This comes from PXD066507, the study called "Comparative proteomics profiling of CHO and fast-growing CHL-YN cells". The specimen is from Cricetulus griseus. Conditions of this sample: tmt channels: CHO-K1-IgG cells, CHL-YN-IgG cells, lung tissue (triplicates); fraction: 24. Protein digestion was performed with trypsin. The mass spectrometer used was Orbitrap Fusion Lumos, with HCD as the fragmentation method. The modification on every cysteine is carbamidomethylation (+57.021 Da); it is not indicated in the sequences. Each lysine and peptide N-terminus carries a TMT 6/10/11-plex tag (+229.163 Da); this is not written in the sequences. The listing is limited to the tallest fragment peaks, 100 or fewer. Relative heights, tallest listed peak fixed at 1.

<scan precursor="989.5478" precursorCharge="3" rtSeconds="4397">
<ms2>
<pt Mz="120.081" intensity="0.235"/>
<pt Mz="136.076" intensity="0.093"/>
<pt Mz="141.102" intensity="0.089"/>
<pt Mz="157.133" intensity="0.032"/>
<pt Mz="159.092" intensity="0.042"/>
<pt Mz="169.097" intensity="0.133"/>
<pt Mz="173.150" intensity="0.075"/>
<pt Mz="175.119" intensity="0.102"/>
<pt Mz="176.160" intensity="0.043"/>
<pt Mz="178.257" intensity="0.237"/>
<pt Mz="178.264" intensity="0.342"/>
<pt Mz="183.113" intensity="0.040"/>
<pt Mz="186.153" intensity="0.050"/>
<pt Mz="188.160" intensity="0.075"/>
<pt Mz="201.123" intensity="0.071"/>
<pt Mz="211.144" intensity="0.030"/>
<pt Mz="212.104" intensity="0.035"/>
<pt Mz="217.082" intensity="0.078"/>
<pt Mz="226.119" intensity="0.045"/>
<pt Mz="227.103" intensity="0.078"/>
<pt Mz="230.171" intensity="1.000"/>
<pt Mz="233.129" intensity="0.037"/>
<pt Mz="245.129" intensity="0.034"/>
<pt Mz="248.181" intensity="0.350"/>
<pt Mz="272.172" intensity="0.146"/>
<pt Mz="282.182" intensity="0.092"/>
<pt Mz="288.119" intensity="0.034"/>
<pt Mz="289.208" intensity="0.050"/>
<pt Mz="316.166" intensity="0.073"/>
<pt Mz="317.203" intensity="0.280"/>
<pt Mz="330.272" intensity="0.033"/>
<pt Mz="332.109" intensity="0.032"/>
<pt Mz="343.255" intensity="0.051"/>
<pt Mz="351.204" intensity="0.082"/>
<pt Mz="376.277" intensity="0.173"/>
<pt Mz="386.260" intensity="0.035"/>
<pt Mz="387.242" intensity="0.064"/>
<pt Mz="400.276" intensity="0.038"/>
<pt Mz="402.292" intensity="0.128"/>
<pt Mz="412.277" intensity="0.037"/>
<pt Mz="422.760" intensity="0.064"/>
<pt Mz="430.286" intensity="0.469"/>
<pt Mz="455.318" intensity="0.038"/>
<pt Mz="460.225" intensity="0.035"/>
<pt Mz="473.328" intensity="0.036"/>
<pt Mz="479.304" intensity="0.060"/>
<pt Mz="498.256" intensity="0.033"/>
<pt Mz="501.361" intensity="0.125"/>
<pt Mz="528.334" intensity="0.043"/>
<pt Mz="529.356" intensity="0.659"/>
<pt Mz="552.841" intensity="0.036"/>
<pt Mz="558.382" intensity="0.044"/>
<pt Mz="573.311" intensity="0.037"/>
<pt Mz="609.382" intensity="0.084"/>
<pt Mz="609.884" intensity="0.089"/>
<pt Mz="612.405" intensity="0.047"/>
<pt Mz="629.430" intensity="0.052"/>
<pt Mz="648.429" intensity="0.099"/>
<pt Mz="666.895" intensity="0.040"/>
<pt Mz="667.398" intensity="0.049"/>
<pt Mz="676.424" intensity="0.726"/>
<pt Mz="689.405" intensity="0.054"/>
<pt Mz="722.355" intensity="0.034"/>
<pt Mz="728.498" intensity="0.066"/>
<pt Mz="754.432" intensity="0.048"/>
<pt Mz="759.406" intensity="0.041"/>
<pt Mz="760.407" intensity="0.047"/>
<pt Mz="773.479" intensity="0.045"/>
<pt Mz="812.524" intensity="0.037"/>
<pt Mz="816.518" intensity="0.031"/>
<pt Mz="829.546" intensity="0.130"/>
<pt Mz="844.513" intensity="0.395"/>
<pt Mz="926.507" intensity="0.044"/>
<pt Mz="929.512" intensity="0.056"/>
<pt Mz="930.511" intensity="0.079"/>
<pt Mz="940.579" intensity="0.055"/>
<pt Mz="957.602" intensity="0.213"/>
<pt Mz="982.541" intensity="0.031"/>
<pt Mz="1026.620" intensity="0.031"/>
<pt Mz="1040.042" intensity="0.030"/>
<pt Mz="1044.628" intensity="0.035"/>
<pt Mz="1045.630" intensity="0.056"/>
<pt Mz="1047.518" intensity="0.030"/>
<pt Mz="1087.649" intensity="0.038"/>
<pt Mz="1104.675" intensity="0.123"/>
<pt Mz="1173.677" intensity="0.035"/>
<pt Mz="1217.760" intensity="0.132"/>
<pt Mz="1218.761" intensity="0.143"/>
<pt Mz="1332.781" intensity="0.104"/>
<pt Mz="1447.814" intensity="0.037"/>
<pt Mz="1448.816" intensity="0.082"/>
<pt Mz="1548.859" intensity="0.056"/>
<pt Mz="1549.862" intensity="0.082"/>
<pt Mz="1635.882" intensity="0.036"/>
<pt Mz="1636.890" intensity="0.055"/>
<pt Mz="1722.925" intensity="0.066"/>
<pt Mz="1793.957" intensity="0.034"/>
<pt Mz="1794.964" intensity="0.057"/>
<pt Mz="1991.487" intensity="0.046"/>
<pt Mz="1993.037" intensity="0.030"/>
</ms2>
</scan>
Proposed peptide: SLVFPALSEASSTDDLFQTVKPR (prob. 99%)
Modified residues: only the fixed ones; Molecular formula: C128[13C]8H218N30[15N]2O41; Matched intensity: 71%; Protein match: WASH complex subunit 2 (Washc2, Q91Y25); Neutral mass: 2965.622 Da; Order not shown by the fragments: none
Annotated peaks: 120.081 [immonium F], 141.102 [internal PA-CO], 169.097 [internal PA], 175.119 [y1], 183.113 [internal LS-H2O], 201.123 [internal LS], 217.082 [internal SE], 230.171 [intact tag], 245.129 [internal FP], 272.172 [y2], 282.182 [internal PAL], 288.119 [internal SEA], 289.208 [a1], 316.166 [internal FPA], 317.203 [b1], 332.109 [internal TDD], 402.292 [a2], 412.277 [b2-H2O], 430.286 [b2], 455.318 [internal KP], 479.304 [y6++], 498.256 [internal PALSE], 501.361 [a3], 529.356 [b3], 552.841 [y7++], 558.382 [internal TVK], 609.382 [y8++], 609.884 [y8++ isotope], 612.405 [y3-NH3], 629.430 [y3], 648.429 [a4], 666.895 [y9++], 667.398 [y9++ isotope], 676.424 [b4], 728.498 [y4], 773.479 [b5], 812.524 [y5-NH3], 816.518 [a6], 829.546 [y5], 844.513 [b6], 940.579 [y6-NH3], 957.602 [b7], 1026.620 [b8-H2O], 1044.628 [b8], 1087.649 [y7-NH3], 1104.675 [y7], 1173.677 [b9], 1217.760 [y8], 1218.761 [y8 isotope], 1332.781 [y9], 1447.814 [y10], 1548.859 [y11], 1549.862 [y11 isotope], 1635.882 [y12], 1636.890 [y12 isotope], 1722.925 [y13], 1793.957 [y14], 1794.964 [y14 isotope]